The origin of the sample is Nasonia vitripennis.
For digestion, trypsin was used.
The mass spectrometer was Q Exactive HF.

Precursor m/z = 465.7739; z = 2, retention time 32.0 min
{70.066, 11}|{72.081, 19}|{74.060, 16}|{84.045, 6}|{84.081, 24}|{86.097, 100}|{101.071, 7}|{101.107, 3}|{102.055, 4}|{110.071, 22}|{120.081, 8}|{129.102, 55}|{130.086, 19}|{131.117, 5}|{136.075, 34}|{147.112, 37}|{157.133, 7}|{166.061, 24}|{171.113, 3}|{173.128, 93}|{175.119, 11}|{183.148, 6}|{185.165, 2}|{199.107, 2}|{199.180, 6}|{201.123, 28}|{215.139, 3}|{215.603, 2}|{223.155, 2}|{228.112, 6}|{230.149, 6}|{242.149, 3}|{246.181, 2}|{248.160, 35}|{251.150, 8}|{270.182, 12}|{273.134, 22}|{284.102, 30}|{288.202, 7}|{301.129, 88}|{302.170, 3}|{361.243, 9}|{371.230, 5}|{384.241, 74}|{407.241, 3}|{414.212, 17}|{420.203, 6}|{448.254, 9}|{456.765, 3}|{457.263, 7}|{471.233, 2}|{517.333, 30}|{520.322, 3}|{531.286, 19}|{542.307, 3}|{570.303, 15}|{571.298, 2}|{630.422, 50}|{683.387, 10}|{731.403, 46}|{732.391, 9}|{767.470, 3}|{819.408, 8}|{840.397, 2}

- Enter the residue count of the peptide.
  8 residues.

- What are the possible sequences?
  YHLGVITK
Reliability: very high, 99%

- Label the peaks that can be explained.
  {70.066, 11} ?|{72.081, 19} imm(V)|{74.060, 16} imm(T)|{84.045, 6} ?|{84.081, 24} imm(K-NH3)|{86.097, 100} imm(L/I)|{101.071, 7} ?|{101.107, 3} imm(K)|{102.055, 4} ?|{110.071, 22} imm(H)|{120.081, 8} ?|{129.102, 55} y1-H2O|{130.086, 19} y1-NH3|{131.117, 5} ?|{136.075, 34} imm(Y)|{147.112, 37} y1|{157.133, 7} ?|{166.061, 24} ?|{171.113, 3} int. LG|{173.128, 93} ?|{175.119, 11} ?|{183.148, 6} ?|{185.165, 2} ?|{199.107, 2} ?|{199.180, 6} ?|{201.123, 28} ?|{215.139, 3} int. IT|{215.603, 2} ?|{223.155, 2} int. HL-CO|{228.112, 6} ?|{230.149, 6} y2-H2O|{242.149, 3} ?|{246.181, 2} ?|{248.160, 35} y2|{251.150, 8} int. HL|{270.182, 12} int. LGV|{273.134, 22} a2|{284.102, 30} ?|{288.202, 7} ?|{301.129, 88} b2|{302.170, 3} ?|{361.243, 9} y3|{371.230, 5} int. GVIT|{384.241, 74} y7 2+|{407.241, 3} int. HLGV|{414.212, 17} b3|{420.203, 6} ?|{448.254, 9} ?|{456.765, 3} p-H2O 2+|{457.263, 7} p-NH3 2+|{471.233, 2} b4|{517.333, 30} y5|{520.322, 3} ?|{531.286, 19} ?|{542.307, 3} a5|{570.303, 15} b5|{571.298, 2} ?|{630.422, 50} y6|{683.387, 10} b6|{731.403, 46} ?|{732.391, 9} ?|{767.470, 3} y7|{819.408, 8} ?|{840.397, 2} ?

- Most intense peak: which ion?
  The annotation at m/z 86.097 is imm(L/I), which stands for the immonium ion of leucine or isoleucine.

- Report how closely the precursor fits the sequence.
  A theoretical m/z of 465.7740 puts the error at -0.2 ppm.